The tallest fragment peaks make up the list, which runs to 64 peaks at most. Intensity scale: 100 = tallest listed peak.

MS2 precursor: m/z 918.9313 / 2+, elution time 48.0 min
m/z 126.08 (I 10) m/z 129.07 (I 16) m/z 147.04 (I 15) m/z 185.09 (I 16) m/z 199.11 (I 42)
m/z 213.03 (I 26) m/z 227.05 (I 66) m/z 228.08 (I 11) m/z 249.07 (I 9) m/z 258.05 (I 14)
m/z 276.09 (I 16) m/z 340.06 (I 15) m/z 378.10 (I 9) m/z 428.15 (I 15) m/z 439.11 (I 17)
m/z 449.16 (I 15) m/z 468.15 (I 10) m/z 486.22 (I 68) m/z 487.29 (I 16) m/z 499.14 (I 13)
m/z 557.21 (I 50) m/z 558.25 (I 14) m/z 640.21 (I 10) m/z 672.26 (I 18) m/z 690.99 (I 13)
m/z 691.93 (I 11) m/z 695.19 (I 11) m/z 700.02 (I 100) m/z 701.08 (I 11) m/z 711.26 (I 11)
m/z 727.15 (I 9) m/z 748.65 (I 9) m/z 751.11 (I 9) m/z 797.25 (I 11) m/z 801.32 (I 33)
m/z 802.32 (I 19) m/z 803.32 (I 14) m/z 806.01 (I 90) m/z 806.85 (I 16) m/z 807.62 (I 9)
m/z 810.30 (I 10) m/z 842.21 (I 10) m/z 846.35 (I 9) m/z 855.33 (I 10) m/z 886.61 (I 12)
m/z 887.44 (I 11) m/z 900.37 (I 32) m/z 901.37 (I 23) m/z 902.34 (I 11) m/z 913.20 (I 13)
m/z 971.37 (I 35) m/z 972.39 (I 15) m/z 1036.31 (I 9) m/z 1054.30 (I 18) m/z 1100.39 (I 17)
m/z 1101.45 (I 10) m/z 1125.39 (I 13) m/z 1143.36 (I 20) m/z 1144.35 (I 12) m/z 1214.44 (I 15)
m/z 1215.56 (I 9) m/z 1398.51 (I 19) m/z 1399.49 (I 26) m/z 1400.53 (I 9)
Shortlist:
1) PEPDPSNEAVEDAPLEK [99%]
Share of listed intensity explained: 63% | Backbone bonds with an ion: 12 of 16
What each peak is: 129.07 [y1-H2O], 147.04 [y1], 199.11 [a2], 227.05 [b2], 258.05 [y2-H2O], 276.09 [y2], 439.11 [b4], 468.15 [y4-H2O], 486.22 [y4], 487.29 [y4 13C], 557.21 [y5], 558.25 [y5 13C], 672.26 [y6], 700.02 [y13²⁺], 801.32 [y7], 802.32 [y7 13C], 806.01 [y15²⁺], 900.37 [y8], 901.37 [y8 13C], 971.37 [y9], 972.39 [y9 13C], 1036.31 [b10], 1100.39 [y10], 1101.45 [y10 13C], 1214.44 [y11], 1215.56 [y11 13C], 1398.51 [y13]

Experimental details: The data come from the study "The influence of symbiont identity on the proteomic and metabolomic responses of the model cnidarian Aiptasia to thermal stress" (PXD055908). The sample derives from Exaiptasia diaphana. Experimental condition: material: host tissue fraction (symbionts removed). Proteolytic enzyme: trypsin. Fragmentation by HCD; spectra measured on Orbitrap Fusion Lumos. Low-resolution MS/MS; allow 0.5 m/z on fragment masses.